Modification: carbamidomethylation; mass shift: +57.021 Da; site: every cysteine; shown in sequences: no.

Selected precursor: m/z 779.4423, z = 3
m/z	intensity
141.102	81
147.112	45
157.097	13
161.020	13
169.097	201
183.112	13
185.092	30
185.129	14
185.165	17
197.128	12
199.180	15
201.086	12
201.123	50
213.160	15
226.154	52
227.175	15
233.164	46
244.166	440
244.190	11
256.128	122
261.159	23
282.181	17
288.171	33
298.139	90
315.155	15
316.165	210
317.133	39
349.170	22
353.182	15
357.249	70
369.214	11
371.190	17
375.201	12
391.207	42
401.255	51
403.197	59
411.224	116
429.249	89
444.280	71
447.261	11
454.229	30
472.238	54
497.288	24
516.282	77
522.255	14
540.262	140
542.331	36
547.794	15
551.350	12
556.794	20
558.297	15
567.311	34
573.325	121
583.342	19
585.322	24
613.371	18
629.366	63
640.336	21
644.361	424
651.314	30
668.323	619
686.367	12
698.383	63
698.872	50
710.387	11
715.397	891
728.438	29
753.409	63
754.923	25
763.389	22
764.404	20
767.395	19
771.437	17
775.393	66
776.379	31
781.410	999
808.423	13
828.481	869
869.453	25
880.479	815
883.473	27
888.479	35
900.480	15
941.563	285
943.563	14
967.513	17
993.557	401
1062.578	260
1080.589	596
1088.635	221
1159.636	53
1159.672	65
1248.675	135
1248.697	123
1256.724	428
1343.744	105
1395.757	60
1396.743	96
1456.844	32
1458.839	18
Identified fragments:
mz,ion
141.102,a2
147.112,y1
157.097,int SP-CO
169.097,b2
183.112,int LS-H2O
185.092,int SP
185.129,int LA
185.165,int IV-CO
199.180,int IL-CO
201.086,int AE
201.123,int LS
213.160,int IV
226.154,y2-H2O
227.175,int IL
233.164,int FI-CO
244.166,y2
256.128,int SPA
261.159,int FI
298.139,b3
316.165,int PAF
353.182,int LEQ-H2O
357.249,y3
369.214,int LSPA
371.190,int LEQ
403.197,int SPAF
411.224,b4
429.249,int PAFI
444.280,y4
522.255,b5-H2O
540.262,b5
542.331,int PAFIL
573.325,y5
613.371,int PAFILA
644.361,y6
668.323,b6
715.397,y7
753.409,a7
763.389,b7-H2O
781.410,b7
828.481,y8
880.479,b8
941.563,y9
993.557,b9
1062.578,b10-H2O
1080.589,b10
1088.635,y10
1159.636,b11-H2O
1159.672,y11
1248.675,b12
1256.724,y12
1343.744,y13
1395.757,b13
1456.844,y14
ID: PAELEQIVLSPAFILAAESLPK
Confidence: 99%
Modified residues: none | Theoretical neutral mass: 2335.3039 Da | Matched intensity: 87% | Bond coverage: 20 of 21 | From protein: Collagen alpha-3(VI) chain (COL6A3, P12111) | Taxon: Homo sapiens | Termini: one end was not made by the enzyme | Residues the ladder does not order: P1-A2

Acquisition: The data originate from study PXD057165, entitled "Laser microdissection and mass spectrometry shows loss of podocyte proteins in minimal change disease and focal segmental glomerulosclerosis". The sample comes from Homo sapiens. The sample: material: kidney glomeruli (laser-microdissected, FFPE biopsy); clinical group: membranous nephropathy. The sample was digested using trypsin. Spectrometer: Q Exactive.